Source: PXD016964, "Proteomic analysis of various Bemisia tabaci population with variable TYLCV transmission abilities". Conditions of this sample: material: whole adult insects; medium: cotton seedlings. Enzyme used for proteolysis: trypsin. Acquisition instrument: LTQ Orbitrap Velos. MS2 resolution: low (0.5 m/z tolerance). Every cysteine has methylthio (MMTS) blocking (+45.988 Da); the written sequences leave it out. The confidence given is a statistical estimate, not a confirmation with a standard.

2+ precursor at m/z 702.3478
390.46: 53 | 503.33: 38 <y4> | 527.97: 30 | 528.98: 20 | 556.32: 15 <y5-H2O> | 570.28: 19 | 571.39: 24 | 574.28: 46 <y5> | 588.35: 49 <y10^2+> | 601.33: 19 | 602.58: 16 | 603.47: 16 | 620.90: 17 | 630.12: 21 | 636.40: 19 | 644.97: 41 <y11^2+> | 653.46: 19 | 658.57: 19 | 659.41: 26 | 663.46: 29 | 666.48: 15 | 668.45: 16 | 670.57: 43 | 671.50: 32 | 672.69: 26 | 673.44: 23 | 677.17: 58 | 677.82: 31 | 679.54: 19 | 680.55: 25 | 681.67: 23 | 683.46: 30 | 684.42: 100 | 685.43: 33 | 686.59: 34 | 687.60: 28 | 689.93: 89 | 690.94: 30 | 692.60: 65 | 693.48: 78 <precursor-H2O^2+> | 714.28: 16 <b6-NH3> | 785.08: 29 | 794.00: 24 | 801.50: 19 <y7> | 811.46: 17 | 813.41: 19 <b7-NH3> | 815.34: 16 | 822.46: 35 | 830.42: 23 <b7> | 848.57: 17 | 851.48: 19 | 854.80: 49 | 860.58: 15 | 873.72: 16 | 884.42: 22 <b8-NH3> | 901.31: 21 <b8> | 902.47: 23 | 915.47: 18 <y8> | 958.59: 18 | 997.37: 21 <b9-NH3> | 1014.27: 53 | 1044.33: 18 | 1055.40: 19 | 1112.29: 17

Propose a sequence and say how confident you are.
DIMENQVALSQR [almost certain, 99%]